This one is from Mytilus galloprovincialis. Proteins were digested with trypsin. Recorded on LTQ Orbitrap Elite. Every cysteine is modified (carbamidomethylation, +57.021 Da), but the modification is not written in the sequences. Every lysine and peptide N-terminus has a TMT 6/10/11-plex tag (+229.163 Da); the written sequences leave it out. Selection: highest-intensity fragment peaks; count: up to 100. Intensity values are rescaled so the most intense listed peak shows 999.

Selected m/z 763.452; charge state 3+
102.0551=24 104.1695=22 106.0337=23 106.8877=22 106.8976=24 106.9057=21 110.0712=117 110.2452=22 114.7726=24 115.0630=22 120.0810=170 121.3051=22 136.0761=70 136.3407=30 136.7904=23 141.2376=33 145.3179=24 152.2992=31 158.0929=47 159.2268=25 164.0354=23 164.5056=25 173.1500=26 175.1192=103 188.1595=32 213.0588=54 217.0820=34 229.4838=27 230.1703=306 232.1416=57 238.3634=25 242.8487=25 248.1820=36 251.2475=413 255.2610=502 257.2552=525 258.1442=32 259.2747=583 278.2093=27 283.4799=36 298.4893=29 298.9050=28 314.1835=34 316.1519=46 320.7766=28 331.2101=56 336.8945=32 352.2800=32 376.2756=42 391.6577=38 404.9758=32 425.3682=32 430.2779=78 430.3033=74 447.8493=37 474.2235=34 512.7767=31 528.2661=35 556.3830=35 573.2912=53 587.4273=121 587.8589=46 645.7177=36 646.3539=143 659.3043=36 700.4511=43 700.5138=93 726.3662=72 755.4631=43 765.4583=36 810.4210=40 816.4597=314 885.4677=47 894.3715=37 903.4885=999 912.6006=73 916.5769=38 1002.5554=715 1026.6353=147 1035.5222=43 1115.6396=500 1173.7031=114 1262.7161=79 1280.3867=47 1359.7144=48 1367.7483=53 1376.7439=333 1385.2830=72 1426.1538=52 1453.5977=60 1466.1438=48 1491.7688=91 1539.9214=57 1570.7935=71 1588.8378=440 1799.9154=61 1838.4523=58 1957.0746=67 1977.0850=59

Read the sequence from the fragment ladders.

The uncharged mass of the precursor at m/z 763.452 (3+) is 2287.334 Da.

y series, C-terminal residue first, counted from water plus a proton (19.018):
y1 175.1192: +156.1014 = R
y2 232.1416: +57.0224 = G
y3 331.2101: +99.0685 = V
y4 430.2779: +99.0678 = V
y6 646.3539: +216.0760 = a mass that would fit D + T, or E + S
y8 816.4597: +170.1058 = a mass that would fit A + V, or G + L/I
y9 903.4885: +87.0288 = S
y10 1002.5554: +99.0669 = V
y11 1115.6396: +113.0842 = L/I
y12 1262.7161: +147.0765 = F
y13 1376.7439: +114.0278 = N
y14 1491.7688: +115.0249 = D
y15 1588.8378: +97.0690 = P
Taking the last y ion from MH+ leaves 699.50 = a mass that would fit K(+229.16) + L/I, after taking off the terminal +229.16

b-ion ladder, read starting at the N-terminus, from a single proton (1.007):
b1 587.4273: +586.4200 = K(+229.16) with the terminal +229.16
b2 700.5138: +113.0865 = L/I
b4 912.6006: +212.0868 = a mass that would fit D + P
b5 1026.6353: +114.0347 = N
b6 1173.7031: +147.0678 = F

Combined: KLPDNFLVS[170.1058][216.0760]VVGR. These steps give only the mass of each gap. Each L may be isoleucine.

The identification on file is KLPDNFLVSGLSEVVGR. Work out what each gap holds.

Gap 170.1058 -> GL (170.106)
Gap 216.0760 -> SE (216.075)
The whole peptide comes to 2287.331 Da, against 2287.334 measured.

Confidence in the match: firm
Peak annotations: 102.06 immonium E, 120.08 immonium F, 158.09 y1-NH3, 175.12 y1, 217.08 internal-SE, 230.17 whole tag, 232.14 y2, 258.14 internal-SGL, 314.18 y3-NH3, 316.15 internal-SEV, 331.21 y3, 430.28 y4, 587.43 b1, 646.35 y6, 700.51 b2, 765.46 b10²⁺, 816.46 y8, 885.47 y9-H2O, 903.49 y9, 912.60 b4, 1002.56 y10, 1026.64 b5, 1115.64 y11, 1173.70 b6, 1262.72 y12, 1359.71 y13-NH3, 1376.74 y13, 1491.77 y14, 1588.84 y15